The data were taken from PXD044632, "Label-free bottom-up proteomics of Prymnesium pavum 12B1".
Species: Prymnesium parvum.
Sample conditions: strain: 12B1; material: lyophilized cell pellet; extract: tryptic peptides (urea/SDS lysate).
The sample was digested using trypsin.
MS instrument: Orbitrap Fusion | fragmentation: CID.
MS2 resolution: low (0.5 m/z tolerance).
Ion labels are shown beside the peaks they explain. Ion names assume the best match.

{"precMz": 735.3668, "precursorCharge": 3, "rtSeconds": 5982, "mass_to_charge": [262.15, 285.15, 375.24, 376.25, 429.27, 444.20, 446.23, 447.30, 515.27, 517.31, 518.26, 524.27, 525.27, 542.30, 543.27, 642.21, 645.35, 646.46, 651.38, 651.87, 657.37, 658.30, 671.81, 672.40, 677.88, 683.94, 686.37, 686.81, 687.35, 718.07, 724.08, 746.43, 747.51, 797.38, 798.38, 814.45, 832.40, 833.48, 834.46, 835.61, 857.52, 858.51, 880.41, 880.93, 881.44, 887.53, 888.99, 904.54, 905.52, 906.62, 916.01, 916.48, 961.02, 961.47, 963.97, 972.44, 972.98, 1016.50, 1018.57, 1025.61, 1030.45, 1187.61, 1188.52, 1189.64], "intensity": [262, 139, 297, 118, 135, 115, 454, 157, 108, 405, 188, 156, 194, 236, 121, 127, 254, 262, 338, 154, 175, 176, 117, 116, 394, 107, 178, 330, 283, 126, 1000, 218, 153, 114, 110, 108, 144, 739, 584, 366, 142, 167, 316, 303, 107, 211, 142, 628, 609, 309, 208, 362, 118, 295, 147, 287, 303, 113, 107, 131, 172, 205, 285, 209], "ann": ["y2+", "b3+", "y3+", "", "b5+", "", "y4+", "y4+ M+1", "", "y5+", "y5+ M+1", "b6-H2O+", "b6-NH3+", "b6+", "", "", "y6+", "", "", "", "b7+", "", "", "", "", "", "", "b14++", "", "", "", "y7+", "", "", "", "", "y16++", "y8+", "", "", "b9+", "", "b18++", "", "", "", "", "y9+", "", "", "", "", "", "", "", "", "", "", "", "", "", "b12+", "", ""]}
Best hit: GVQGSIDSLNTDIASTQAALDK
Probability correct: 99%
Also possible: nothing close
Elemental formula: C91H154N26O37; Theoretical neutral mass: 2203.0968 Da; Mass error: -8.3 ppm; Matched intensity: 37%; Bond coverage: 14 of 21; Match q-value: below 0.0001; Protein match: TolA protein (AB1Y20_022937, A0AB34JES2); Position in protein: 477-498; Taxon: Prymnesium parvum; Stretches of unproven order: G1-Q3, G4-S5, S8-L9, N10-D12, D21-K22